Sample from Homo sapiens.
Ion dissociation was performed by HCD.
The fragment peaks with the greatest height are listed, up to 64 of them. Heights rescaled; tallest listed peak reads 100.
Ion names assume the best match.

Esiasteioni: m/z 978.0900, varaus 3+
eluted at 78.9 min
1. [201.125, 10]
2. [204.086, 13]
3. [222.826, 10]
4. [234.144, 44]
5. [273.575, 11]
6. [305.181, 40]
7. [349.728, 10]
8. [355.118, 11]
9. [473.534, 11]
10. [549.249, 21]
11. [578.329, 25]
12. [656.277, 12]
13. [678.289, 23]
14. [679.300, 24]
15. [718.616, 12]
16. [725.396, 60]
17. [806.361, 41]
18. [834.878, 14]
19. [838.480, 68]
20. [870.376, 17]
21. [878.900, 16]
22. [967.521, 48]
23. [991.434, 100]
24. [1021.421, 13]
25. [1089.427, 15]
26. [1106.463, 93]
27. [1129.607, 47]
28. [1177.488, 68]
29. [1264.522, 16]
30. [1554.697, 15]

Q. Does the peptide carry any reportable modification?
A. No.

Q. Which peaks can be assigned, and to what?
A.
- y2 +SK, 234.144
- y3 +A, 305.181
- y5 +DE, 549.249
- y6 +E, 678.289
- y7 +Q, 806.361
- y9 +GQ, 991.434
- y10 +D, 1106.463
- y11 +A, 1177.488
- y12 +S, 1264.522
- b5, 578.329
- b6 +F, 725.396
- b7 +I, 838.480
- b8 +E, 967.521
- b13, 1554.697
- b14++ +N, 834.878
- y10-NH3, 1089.427

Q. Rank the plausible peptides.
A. ILDHVFIEQDDDNNSADGQQEDEASK (near certain)

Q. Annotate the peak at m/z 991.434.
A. The peak at m/z 991.434 is the ion y9, which here means the last 9 residues (GQQEDEASK), charge 1+.

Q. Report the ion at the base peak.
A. Assignment for m/z 991.434: y9, i.e. the last 9 residues (GQQEDEASK), charge 1+.

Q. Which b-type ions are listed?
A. b5, b6, b7, b8, b13 and b14.

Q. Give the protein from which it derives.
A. Cohesin subunit SA-2 (STAG2, Q8N3U4), residues 829 to 854.